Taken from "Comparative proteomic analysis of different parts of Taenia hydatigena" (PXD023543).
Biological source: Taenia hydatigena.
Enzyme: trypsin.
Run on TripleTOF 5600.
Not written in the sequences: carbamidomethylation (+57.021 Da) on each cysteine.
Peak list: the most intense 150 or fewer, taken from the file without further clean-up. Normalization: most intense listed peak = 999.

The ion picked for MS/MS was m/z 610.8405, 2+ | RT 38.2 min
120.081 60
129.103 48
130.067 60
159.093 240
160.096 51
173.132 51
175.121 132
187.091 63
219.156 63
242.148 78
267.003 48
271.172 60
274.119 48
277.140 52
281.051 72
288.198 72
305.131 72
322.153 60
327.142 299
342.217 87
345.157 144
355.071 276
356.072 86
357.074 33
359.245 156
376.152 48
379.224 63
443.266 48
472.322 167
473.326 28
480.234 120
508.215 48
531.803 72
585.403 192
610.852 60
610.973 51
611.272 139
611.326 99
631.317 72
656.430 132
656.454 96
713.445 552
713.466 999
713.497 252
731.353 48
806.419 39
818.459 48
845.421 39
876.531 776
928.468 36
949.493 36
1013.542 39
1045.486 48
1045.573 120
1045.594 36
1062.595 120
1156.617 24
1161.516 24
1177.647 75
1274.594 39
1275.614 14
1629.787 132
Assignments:
159.093  imm W
160.096  imm W iso1
175.121  y1
242.148  internal-GAL
271.172  y2-NH3
288.198  y2
327.142  b3-H2O
342.217  y3-NH3
345.157  b3
359.245  y3
472.322  y4
473.326  y4 iso1
508.215  b4
531.803  y9++
585.403  y5
656.454  y6
713.466  y7
731.353  b7-H2O
876.531  y8
1045.573  y9-NH3
1062.595  y9
Suggested sequence: GTWYGALIALR
Confidence in the match: 99%
Mods: none
Molecular formula: C58H89N15O14
Mass error: -4.0 ppm
Explained intensity: 54%
Order not shown by the fragments: G1-T2